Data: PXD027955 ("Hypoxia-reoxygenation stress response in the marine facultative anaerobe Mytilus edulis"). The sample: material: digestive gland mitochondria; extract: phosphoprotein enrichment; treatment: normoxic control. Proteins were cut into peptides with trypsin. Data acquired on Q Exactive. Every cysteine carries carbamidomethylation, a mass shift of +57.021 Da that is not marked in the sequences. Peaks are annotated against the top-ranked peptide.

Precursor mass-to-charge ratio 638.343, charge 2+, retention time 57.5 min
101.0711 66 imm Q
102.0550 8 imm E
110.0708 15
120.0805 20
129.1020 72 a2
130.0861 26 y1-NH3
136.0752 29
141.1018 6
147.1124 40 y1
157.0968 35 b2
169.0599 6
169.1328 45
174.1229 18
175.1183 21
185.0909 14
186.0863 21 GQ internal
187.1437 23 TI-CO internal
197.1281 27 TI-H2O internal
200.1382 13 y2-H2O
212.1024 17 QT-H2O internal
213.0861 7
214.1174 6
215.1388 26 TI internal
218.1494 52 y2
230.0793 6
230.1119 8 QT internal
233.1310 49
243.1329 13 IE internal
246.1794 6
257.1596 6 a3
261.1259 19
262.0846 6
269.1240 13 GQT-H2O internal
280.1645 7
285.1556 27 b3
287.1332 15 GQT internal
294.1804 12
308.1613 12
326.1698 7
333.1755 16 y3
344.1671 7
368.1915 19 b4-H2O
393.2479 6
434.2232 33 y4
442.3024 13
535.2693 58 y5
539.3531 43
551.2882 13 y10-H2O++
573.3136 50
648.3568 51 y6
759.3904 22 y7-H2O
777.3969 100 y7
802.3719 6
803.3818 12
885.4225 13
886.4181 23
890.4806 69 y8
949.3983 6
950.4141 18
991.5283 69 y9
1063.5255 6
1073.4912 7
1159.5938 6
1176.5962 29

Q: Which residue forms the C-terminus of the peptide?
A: Lysine, written K.

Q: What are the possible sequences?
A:
  VGQTIELTTDAK | 0.99